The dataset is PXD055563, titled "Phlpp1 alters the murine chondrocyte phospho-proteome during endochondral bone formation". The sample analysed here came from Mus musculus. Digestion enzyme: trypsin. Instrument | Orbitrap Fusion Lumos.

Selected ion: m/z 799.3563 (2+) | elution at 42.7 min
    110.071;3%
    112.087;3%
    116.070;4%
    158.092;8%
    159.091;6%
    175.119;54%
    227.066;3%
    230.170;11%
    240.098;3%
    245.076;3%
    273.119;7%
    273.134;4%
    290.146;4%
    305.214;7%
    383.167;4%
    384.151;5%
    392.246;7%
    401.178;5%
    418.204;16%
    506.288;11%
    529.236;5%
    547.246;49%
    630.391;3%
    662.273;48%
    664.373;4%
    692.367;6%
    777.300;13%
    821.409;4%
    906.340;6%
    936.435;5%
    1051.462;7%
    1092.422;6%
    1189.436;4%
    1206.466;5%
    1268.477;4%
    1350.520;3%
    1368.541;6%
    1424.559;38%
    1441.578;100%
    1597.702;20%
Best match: [TMTpro]-SNWEDDEQDR (0.99)
Modified residues: a TMTpro tag on the N-terminus | Formula: C59[13C]7H97N17[15N]2O27 | Precursor error: +0.2 ppm | Bonds covered: 9 of 9 | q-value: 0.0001 | Measured neutral mass: 1596.698 Da | Order not fixed by the main ion series: none
Fragment annotation:
y1: 175.119
y2: 290.146
y3: 418.204
y4: 547.246
y5: 662.273
y6: 777.300
y7: 906.340
y8: 1092.422
y9: 1206.466
b1: 392.246
b2: 506.288
b3: 692.367
b4: 821.409
b5: 936.435
b6: 1051.462
y1-NH3: 158.092
y2-NH3: 273.119
y3-NH3: 401.178
y4-H2O: 529.236
y9-NH3: 1189.436
a3: 664.373
p: 1597.702
int ED-H2O: 227.066
int ED: 245.076
immonium R-NH3: 112.087
immonium W: 159.091
tag ion: 305.214